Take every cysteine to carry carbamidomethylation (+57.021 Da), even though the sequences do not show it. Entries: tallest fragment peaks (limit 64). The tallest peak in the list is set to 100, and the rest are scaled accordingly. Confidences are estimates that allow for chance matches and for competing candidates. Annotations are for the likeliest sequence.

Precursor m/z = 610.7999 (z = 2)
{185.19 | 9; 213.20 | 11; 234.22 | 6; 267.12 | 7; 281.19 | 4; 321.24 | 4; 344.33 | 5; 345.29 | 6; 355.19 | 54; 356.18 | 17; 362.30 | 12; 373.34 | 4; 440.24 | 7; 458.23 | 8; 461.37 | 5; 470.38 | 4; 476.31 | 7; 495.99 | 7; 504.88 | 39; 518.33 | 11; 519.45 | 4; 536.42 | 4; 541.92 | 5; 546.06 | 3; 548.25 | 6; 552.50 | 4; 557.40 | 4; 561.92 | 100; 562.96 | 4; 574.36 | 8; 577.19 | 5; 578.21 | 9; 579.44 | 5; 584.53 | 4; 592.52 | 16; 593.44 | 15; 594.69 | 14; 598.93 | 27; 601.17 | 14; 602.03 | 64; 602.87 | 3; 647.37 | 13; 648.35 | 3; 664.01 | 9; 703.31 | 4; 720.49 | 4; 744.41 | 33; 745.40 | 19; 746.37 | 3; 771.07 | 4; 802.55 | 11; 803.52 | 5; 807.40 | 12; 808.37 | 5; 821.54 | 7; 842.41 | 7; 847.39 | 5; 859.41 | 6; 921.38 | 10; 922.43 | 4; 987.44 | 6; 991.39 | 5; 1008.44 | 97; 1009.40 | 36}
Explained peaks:
a2 185.19
b2 213.20
y2 234.22
b3-H2O 355.19
b3-H2O 13C 356.18
y3 362.30
b3 373.34
y8(2+) 504.88
y5-H2O 574.36
parent-H2O(2+) 602.03
y6-NH3 703.31
y6 720.49
b6 744.41
b6 13C 745.40
b7-NH3 842.41
b7 859.41
b8 987.44
y8-NH3 991.39
y8 1008.44
y8 13C 1009.40
Best hit: VLCQKDDQSK
Assignment confidence: 75%
Could also be: another sequence or form (prob. 25%)

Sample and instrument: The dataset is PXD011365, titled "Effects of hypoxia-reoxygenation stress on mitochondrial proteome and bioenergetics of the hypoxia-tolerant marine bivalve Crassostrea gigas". Sample source (organism): Magallana gigas. Sample details: material: gill mitochondria; extract: phosphoprotein-enriched mitochondrial proteins. Enzymatic digestion was performed using trypsin. MS2 resolution: low (0.5 m/z tolerance).